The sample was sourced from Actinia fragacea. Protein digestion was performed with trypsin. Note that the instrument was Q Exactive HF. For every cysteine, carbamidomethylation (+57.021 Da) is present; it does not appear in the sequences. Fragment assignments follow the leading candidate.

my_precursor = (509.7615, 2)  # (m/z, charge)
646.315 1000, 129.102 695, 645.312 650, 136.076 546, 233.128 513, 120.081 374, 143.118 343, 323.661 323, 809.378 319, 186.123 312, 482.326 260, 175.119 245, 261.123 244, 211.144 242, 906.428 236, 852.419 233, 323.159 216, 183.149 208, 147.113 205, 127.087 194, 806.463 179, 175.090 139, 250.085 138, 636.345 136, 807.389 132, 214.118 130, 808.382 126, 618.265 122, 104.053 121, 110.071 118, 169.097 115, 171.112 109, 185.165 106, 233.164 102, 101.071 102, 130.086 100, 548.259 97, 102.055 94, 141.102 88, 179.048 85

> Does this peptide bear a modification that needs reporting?
Negative.

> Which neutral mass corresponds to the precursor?
Computed: 1017.508 Da. Method: (m/z − 1.00728) × 2.

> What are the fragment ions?
* 175.119 = y(1) +R
* 548.259 = y(5)
* 645.312 = y(6) +P
* 323.159 = y(6)²⁺
* 808.382 = y(7) +Y
* 211.144 = b(2) +IP
* 183.149 = a(2)
* 104.053 = immonium M
* 136.076 = immonium Y

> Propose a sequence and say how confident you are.
- IPYPGMANR (confidence 95%)

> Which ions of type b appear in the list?
b2.

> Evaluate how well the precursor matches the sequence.
The computed m/z is 509.7606; the error is therefore +1.8 ppm.

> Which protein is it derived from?
Tyrosine-protein kinase (LOC116293580, A0A6P8HKI4, Actinia tenebrosa), residues 435 to 443.